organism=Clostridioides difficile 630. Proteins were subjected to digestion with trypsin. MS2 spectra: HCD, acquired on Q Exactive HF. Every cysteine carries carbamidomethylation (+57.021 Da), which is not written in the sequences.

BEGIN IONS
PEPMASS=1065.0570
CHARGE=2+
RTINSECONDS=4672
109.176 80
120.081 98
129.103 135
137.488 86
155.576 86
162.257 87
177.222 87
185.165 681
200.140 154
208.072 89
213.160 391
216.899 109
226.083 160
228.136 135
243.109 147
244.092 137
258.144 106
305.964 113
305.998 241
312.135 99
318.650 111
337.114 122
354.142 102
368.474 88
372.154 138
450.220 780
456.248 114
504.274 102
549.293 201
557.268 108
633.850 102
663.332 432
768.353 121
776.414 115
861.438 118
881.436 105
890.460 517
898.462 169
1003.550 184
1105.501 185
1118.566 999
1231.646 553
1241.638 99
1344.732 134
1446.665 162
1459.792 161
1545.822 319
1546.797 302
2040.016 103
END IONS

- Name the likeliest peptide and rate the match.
  VIENQSNLIDLNLNVSSEK
Est. probability: 99%

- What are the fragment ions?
  y10 1118.57, y4 450.22, a2 185.17, y11 1231.65, y8 890.46, y6 663.33, b2 213.16, y14 1545.82, y5 549.29, y9 1003.55, b8 898.46, int. EN-H2O 226.08, int. NL-CO 200.14, int. NQ 243.11, int. ENQ 372.15, int. EN 244.09, int. NL 228.14, y1-H2O 129.10, y12 1344.73, b7-NH3 768.35, y7 776.41, b4 456.25, y2-H2O 258.14, b8-NH3 881.44, int. ENQ-H2O 354.14

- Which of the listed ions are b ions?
  b2, b4 and b8.

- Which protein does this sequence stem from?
  DUF4364 family protein (CD630_32500, Q17ZZ7), residues 131 to 149.

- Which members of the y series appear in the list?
  y4, y5, y6, y7, y8, y9, y10, y11, y12 and y14.